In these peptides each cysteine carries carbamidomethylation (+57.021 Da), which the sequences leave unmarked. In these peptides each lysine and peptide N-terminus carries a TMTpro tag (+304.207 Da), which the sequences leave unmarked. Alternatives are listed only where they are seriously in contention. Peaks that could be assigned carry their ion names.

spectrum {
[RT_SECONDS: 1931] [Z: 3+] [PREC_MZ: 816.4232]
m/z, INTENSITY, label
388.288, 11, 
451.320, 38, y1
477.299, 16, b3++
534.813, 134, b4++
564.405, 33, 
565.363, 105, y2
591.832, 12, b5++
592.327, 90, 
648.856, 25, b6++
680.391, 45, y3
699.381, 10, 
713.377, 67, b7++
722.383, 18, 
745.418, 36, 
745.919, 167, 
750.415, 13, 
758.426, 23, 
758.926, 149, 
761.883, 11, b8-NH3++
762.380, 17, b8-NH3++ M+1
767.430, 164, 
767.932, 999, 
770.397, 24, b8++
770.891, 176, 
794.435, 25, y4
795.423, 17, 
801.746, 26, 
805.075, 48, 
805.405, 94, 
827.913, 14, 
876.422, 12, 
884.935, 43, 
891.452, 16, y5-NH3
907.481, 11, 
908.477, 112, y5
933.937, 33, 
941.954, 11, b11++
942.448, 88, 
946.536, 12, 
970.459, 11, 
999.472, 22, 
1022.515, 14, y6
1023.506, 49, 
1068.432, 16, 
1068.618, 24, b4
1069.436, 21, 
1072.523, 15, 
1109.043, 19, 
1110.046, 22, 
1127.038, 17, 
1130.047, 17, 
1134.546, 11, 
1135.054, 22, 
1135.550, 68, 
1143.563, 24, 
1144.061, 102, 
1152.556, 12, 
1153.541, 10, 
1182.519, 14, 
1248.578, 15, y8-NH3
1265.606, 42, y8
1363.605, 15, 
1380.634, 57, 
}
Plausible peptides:
- SKEDNNENNNDNK	almost certain, 99%
Chemical formula: C81[13C]21H166N24[15N]6O38 | Mass error: -1.2 ppm | Bond coverage: 10 of 12 | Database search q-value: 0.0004 | Protein match: threonine--tRNA ligase (PF3D7_1126000, Q8IIA4) | Location: 279-291 | Protein's organism: Plasmodium falciparum | Observed mass: 2446.248 Da | Residues whose order the peaks leave open: S1-E3

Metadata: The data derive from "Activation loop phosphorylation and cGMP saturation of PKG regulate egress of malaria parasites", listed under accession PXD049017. Sample origin: Plasmodium falciparum 3D7. The sample: strain: 3D7; material: schizonts; treatment: compound 2 for 2 h then washout for 15 min; extract: phosphopeptides (SMOAC TiO2 and Fe-NTA), high pH reversed-phase fraction; tmt mix: PKG-GFP control, pkg T695A and pkg T695E lines (rapamycin treated), 3 biological x 2 technical replicates; fraction: 4. Digest: trypsin. The fragmentation method was CID, and the measurements were made on Orbitrap Eclipse.